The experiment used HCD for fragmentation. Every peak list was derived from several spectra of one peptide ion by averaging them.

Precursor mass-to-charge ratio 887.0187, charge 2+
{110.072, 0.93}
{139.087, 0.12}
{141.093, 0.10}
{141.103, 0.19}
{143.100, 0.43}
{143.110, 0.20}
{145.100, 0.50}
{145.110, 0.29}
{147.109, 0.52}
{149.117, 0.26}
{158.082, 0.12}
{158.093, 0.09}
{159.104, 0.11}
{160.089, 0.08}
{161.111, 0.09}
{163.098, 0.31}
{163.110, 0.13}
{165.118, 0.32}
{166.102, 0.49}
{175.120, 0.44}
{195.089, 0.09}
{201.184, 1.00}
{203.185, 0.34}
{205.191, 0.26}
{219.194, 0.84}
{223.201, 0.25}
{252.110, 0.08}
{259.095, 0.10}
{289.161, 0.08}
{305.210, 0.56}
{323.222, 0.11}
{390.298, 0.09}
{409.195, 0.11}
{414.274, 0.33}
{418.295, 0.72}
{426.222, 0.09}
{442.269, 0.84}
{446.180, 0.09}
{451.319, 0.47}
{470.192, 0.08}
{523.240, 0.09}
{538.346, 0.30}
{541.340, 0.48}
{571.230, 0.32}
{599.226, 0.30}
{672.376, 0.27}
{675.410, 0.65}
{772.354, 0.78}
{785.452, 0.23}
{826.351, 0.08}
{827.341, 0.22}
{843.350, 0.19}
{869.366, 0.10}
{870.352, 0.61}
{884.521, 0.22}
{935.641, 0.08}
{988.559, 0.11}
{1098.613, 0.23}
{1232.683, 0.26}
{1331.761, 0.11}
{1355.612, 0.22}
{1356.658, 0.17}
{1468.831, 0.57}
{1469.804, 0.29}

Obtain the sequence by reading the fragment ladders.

The neutral mass calculated from the precursor m/z 887.0187 and charge 2+ is 1772.023 Da.

y series from the C-terminal end, starting value H2O + H+ (19.018):
y1 451.319: +432.301 = K(+304.21)
y2 538.346: +87.027 = S
y3 675.410: +137.064 = H
y 988.559: +313.149 = an open gap
y 1232.683: +244.124 = a gap that could be F + P, or L/I + M
y 1331.761: +99.078 = V
Delta mass, final y ion to intact peptide (MH+): 441.27 = H with the terminal +304.21

b-ion series, N-terminus onward, starting at 1.007 (a proton):
b1 442.269: +441.262 = H with the terminal +304.21
b2 541.340: +99.071 = V
b3 672.376: +131.036 = M
b4 785.452: +113.076 = L/I
b5 884.521: +99.069 = V
b7 1098.613: +214.092 = a gap that could be D + V
Last b -> MH+ - H2O (whole peptide): 656.41 = an open gap

Partial sequence: (+304.21)-HVMLV[gap 214.092]HSK(+304.21). Any L could be I.

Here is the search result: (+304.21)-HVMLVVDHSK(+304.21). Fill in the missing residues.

The gap of 214.092 is VD, calculated 214.095.
Calculated mass 1772.023 Da; observed 1772.023 Da.

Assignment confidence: very high, 99%
Peak annotations:
451.319,y1+ +K(+304.21)
538.346,y2+ +S
675.410,y3+ +H
988.559,y6+ +VVD
1232.683,y8+ +ML
1331.761,y9+ +V
442.269,b1+ +(+304.21)-H
541.340,b2+ +V
672.376,b3+ +M
785.452,b4+ +L
884.521,b5+ +V
1098.613,b7+ +VD
414.274,a1+
110.072,immonium H
305.210,whole tag